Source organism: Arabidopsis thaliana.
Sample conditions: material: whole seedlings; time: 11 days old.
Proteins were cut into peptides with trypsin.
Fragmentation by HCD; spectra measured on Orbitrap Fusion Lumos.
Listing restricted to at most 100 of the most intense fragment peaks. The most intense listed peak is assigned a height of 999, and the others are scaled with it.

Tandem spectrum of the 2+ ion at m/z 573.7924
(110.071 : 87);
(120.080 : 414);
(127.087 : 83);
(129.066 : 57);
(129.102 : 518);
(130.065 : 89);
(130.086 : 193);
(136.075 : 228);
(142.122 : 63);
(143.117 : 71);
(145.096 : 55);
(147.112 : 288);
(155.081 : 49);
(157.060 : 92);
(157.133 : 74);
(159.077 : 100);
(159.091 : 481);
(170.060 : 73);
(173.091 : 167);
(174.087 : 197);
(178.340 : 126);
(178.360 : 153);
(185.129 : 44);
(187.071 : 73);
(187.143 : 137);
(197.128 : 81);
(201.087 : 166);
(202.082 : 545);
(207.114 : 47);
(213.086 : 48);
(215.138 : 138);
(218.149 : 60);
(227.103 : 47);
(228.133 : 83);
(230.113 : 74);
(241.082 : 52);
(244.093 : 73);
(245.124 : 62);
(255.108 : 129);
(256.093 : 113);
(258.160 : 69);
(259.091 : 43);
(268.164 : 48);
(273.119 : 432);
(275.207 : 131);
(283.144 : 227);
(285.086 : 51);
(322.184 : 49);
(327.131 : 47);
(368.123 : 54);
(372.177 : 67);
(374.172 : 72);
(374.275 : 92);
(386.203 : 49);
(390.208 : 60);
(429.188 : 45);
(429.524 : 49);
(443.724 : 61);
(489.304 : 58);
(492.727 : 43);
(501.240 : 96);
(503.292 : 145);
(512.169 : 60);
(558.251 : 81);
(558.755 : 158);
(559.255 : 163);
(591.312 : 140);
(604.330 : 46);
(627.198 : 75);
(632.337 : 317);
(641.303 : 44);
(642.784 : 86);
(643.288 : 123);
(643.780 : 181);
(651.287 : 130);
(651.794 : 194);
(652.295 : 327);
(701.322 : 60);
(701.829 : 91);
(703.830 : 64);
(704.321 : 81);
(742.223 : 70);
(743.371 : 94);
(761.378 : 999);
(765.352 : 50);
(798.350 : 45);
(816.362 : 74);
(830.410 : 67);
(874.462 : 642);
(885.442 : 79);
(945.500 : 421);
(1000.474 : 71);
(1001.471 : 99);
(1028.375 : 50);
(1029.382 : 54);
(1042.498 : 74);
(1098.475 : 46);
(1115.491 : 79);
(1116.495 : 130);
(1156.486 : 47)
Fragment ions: 390.208 -> y3 +NTR | 503.292 -> y4 +L | 632.337 -> y5 +E | 761.378 -> y6 +E | 874.462 -> y7 +I | 945.500 -> y8 +A | 202.082 -> b2 +NS | 273.119 -> b3 +A | 386.203 -> b4 +I | 743.371 -> y6-H2O | 255.108 -> b3-H2O | 256.093 -> b3-NH3 | 174.087 -> a2 | 245.124 -> a3 | 372.177 -> IEE internal
Best candidate: NSAIEELNTR
Chance of being right: 0.99
Elemental formula: C46H79N15O19 | Monoisotopic mass: 1145.5677 Da | Error: +2.2 ppm | Intensity explained: 32% | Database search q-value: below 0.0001 | Observed mass: 1145.570 Da | Residues whose order the peaks leave open: N1-S2, N8-R10
Likely interfering peptide: LTAEGGETGAVWDDGSHDDVKK [z=4] - 147.112 -> y1 | 215.138 -> b2 | 275.207 -> y2 | 374.275 -> y3 | 489.304 -> y4 | 604.330 -> y5 | 885.442 -> y8 | 1000.474 -> y9 | 1115.491 -> y10